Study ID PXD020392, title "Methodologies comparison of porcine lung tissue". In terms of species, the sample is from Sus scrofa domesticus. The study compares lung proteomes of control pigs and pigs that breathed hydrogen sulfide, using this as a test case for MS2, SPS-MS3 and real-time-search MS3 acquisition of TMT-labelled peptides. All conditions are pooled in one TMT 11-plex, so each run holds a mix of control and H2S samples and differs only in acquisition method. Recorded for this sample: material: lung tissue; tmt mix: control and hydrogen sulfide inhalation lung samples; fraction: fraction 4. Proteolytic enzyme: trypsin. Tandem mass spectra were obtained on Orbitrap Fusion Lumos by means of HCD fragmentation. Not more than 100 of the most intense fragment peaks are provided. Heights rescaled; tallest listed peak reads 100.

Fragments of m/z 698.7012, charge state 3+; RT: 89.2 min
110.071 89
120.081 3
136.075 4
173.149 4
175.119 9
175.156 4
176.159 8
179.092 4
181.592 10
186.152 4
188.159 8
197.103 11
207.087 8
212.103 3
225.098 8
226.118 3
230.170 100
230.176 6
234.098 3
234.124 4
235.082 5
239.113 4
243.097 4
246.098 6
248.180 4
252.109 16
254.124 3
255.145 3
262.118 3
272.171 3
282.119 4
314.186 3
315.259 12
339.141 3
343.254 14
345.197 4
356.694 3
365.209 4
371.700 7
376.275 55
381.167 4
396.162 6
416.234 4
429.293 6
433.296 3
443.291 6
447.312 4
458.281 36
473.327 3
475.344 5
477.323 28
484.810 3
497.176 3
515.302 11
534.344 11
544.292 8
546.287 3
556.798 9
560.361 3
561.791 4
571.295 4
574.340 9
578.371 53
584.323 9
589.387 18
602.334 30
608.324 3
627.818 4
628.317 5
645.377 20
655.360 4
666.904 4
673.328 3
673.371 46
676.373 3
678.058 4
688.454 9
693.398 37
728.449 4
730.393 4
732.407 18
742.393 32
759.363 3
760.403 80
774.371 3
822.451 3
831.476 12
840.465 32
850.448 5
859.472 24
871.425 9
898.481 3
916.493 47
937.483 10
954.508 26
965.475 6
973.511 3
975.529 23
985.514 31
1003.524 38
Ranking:
1) (tmt)-LDGSASVGSHNFDTTK(tmt) | 99%
Error: +1.1 ppm | Explained intensity: 78% | Bond coverage: 15 of 15 | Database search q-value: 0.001 | Specificity: one end was not made by the enzyme
Interpreted peaks:
ion	m/z
imm. H	110.071
imm. F	120.081
int SH-CO	197.103
int SH-H2O	207.087
int SH	225.098
whole tag	230.170
int NF-CO	234.124
int HN	252.109
int NF	262.118
int GSH	282.119
a1	315.259
int SHN	339.141
b1	343.254
y1	376.275
int GSHN	396.162
b2	458.281
y2	477.323
b3	515.302
y7^2+	546.287
y3-H2O	560.361
b10-H2O^2+	561.791
a4	574.340
y3	578.371
b4-H2O	584.323
b4	602.334
b11^2+	627.818
b11^2+ 13C	628.317
a5	645.377
b5-H2O	655.360
b5	673.371
y4-NH3	676.373
y4	693.398
a6	732.407
b6-H2O	742.393
b6	760.403
y5-H2O	822.451
a7	831.476
y5	840.465
b7	859.472
b8-H2O	898.481
b8	916.493
y6-NH3	937.483
y6	954.508
a9	975.529
b9-H2O	985.514
b9	1003.524